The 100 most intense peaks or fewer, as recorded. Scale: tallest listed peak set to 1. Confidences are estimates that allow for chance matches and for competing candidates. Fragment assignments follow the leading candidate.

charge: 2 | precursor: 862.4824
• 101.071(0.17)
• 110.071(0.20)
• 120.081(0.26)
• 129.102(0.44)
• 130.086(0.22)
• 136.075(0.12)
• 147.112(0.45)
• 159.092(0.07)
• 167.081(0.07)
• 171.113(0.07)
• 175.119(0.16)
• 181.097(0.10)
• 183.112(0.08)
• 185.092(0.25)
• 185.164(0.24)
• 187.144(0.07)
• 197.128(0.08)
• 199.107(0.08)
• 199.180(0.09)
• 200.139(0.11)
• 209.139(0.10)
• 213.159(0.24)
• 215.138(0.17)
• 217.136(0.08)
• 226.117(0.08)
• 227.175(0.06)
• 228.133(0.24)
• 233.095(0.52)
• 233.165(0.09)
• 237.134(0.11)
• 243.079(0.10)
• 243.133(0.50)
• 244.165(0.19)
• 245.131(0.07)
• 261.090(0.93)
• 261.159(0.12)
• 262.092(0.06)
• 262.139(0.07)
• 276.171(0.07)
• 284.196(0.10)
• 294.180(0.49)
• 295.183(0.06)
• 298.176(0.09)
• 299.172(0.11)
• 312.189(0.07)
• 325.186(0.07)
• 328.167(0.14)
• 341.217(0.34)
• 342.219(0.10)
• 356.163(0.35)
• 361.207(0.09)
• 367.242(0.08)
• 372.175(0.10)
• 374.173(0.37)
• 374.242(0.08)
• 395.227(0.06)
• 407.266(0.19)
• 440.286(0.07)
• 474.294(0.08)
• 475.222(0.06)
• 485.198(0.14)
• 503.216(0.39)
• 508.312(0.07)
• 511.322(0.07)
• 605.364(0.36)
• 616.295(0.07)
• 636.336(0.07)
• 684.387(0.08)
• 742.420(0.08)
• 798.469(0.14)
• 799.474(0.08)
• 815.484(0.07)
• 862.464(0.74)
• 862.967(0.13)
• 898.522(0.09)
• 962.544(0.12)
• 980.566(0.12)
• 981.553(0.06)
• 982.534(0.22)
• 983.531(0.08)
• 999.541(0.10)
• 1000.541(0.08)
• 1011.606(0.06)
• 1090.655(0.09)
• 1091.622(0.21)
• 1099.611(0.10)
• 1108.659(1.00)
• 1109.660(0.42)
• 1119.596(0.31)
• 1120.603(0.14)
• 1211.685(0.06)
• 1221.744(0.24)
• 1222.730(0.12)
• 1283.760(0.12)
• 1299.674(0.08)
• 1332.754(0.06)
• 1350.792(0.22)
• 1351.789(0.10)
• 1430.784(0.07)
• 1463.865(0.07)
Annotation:
147.112 y1+
294.180 y2+
407.266 y3+
508.312 y4+
605.364 y5+
742.420 y6+
898.522 y7+
1011.606 y8+
1108.659 y9+
1221.744 y10+
1350.792 y11+
1463.865 y12+
261.090 b2+
374.173 b3+
503.216 b4+
616.295 b5+
982.534 b8+
1119.596 b9+
1430.784 b12+
129.102 y1-H2O+
130.086 y1-NH3+
276.171 y2-H2O+
1090.655 y9-H2O+
243.079 b2-H2O+
356.163 b3-H2O+
1299.674 b11-H2O+
233.095 a2+
475.222 a4+
171.113 int. PT-CO
181.097 int. PT-H2O
187.144 int. TL-CO
197.128 int. TL-H2O
199.107 int. PT
215.138 int. TL
217.136 int. MI-CO
233.165 int. LF-CO
243.133 int. IE
245.131 int. MI
261.159 int. LF
312.189 int. PTL
367.242 int. PLR
110.071 Imm-H
120.081 Imm-F
262.092 b2+ 13C
295.183 y2+ 13C
983.531 b8+ 13C
1109.660 y9+ 13C
1120.603 b9+ 13C
1351.789 y11+ 13C
Sequence: EMIELPLRHPTLFK
Estimated confidence: very high
Formula: C80H130N20O20S; Bonds covered: 12 of 13; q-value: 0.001; Measured neutral mass: 1722.950 Da

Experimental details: Origin (species): Prorocentrum donghaiense. Conditions of this sample: material: cells (field phytoplankton); setting: coastal sea, dinoflagellate bloom area; extract: tryptic peptides, high-pH reversed-phase fraction. Protease used: trypsin. Data were collected with HCD fragmentation on Q Exactive HF.